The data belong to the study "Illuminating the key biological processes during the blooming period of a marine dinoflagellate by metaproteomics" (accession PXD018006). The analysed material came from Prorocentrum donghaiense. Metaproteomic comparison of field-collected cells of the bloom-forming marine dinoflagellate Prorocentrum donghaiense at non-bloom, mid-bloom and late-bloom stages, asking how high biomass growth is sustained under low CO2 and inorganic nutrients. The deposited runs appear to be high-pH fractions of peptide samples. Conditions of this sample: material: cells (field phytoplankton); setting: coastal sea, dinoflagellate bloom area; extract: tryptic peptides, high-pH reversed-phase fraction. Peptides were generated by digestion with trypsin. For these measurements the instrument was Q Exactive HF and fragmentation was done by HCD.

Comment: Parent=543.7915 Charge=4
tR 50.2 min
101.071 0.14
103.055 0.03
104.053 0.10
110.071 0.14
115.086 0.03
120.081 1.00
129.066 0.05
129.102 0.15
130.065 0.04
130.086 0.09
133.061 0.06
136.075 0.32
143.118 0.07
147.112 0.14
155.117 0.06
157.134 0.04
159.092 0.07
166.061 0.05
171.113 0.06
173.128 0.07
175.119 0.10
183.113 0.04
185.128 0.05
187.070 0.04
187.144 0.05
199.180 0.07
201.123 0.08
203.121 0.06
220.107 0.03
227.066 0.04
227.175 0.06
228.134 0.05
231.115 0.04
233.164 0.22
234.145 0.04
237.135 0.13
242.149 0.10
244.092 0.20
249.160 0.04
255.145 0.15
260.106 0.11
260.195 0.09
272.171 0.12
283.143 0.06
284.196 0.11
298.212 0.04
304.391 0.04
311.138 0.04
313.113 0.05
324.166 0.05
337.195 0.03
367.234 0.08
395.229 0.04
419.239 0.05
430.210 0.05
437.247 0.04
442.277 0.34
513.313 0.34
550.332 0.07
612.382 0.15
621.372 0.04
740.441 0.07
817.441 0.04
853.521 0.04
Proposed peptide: VHSLLADDGTFYLQVAGLPR
Confidence: near certain, 99%
PTMs: none
Elemental formula: C99H154N26O29
Precursor mass error: -0.3 ppm
Share of listed intensity explained: 66%
Bond coverage: 12 of 19
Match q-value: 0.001
Stretches of unproven order: V1-H2, D7-Y12, G17-L18
Fragment assignments: 120.081 [immonium F], 442.277 [y4], 513.313 [y5], 136.075 [immonium Y], 255.145 [y2-NH3], 612.382 [y6], 110.071 [immonium H], 101.071 [immonium Q], 237.135 [b2], 272.171 [y2], 175.119 [y1], 242.149 [LQ internal], 201.123 [SL internal], 199.180 [LL-CO internal], 173.128 [SL-CO internal], 550.332 [b5], 740.441 [y7], 143.118 [VA-CO internal], 171.113 [VA internal], 283.143 [FY-CO internal], 227.175 [LL internal], 419.239 [b4-H2O], 129.066 [AG internal], 228.134 [QV internal], 324.166 [b3], 185.128 [LA internal], 853.521 [y8], 437.247 [b4], 311.138 [FY internal], 621.372 [b6], 157.134 [LA-CO internal], 183.113 [SL-H2O internal], 298.212 [LLA internal], 187.070 [AD internal]